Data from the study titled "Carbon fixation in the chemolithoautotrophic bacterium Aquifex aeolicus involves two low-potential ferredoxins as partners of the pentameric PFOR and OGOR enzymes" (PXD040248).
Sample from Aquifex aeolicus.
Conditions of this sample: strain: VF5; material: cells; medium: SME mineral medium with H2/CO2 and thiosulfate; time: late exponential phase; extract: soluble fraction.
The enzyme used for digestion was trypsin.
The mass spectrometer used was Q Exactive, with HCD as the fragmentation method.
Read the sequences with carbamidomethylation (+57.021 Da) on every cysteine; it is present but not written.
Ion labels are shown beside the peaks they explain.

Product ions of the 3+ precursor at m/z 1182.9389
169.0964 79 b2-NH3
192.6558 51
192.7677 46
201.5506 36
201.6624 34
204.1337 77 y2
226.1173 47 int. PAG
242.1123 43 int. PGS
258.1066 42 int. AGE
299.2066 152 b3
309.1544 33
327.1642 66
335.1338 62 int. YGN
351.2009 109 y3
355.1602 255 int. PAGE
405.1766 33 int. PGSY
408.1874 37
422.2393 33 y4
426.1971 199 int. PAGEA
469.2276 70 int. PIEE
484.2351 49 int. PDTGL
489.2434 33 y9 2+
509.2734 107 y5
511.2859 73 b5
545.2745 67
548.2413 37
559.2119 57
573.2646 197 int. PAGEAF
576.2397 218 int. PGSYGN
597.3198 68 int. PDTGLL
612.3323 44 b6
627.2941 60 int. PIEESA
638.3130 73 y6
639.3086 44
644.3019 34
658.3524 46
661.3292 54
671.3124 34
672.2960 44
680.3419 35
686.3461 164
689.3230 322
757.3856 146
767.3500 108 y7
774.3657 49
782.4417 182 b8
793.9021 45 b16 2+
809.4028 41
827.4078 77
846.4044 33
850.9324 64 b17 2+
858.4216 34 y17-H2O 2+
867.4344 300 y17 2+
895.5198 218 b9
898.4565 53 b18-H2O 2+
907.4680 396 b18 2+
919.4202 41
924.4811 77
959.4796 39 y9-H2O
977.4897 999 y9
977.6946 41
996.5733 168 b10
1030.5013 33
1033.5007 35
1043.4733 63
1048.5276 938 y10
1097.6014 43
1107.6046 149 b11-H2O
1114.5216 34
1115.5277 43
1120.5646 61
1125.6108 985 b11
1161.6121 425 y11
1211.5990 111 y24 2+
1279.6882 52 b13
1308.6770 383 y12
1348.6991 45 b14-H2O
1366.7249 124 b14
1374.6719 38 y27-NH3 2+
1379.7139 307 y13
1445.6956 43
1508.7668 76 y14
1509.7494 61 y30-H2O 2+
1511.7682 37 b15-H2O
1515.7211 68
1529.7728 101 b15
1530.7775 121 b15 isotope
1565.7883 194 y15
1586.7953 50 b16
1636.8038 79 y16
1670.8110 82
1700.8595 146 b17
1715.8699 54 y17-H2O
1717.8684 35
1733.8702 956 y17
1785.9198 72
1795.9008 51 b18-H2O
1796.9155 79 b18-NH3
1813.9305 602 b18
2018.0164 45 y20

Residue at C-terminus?
That is lysine (K).

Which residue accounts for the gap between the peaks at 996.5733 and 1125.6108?
The observed gap, 129.0375, agrees with the residue mass of glutamate (E), 129.0426.

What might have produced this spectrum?
KGIPDTGLLTEPGSYGNLPAGEAFIAPIEESAFGK (confidence 99%)

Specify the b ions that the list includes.
b3, b5, b6, b8, b9, b10, b11, b13, b14, b15, b16, b17 and b18.

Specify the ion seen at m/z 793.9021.
m/z 793.9021 = b16 2+; the first 16 residues (KGIPDTGLLTEPGSYG), charge 2+.

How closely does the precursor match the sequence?
Taking 1182.9383 as the calculated m/z, the error equals +0.5 ppm.